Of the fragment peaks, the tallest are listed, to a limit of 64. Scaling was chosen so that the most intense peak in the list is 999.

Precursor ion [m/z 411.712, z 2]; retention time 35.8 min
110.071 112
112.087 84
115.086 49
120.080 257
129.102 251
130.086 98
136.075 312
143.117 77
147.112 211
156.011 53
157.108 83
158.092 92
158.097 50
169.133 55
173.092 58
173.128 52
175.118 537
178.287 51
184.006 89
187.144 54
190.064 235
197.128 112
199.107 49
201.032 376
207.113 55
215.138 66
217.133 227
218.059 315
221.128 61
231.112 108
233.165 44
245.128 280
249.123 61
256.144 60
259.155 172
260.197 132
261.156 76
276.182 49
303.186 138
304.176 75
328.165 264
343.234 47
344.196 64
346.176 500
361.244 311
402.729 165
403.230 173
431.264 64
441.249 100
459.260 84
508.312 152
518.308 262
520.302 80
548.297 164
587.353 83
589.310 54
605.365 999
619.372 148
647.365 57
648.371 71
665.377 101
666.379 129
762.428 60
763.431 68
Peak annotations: 147.11 (y1 +K) | 260.20 (y2 +I) | 361.24 (y3 +T) | 508.31 (y4 +F) | 605.37 (y5 +P) | 303.19 (y5^2) | 218.06 (b2 +GC(cam)) | 129.10 (y1-18) | 130.09 (y1-17) | 343.23 (y3-18) | 587.35 (y5-18) | 190.06 (a2) | 328.17 (PFT-18 internal) | 346.18 (PFT internal) | 459.26 (PFTI internal) | 120.08 (imm. F)
Call: GC(cam)PFTIK
ID confidence: firm, 99%
Modified residues: carbamidomethylation on C2 | Molecular formula: C37H59N9O10S | Theoretical neutral mass: 821.4106 Da | Explained intensity: 43% | Backbone bonds with an ion: 5 of 6 | Neutral mass: 821.409 Da | Residues the ladder does not order: G1-C2

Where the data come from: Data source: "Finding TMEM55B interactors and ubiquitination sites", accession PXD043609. The biological material was derived from Homo sapiens. Sample conditions: strain: U2OS; material: cells; genotype: overexpression of TMEM55B-GFP; extract: GFP immunoprecipitation, gel bands. Proteins were cut into peptides with trypsin. How were the spectra acquired? On Orbitrap Fusion Lumos, using HCD.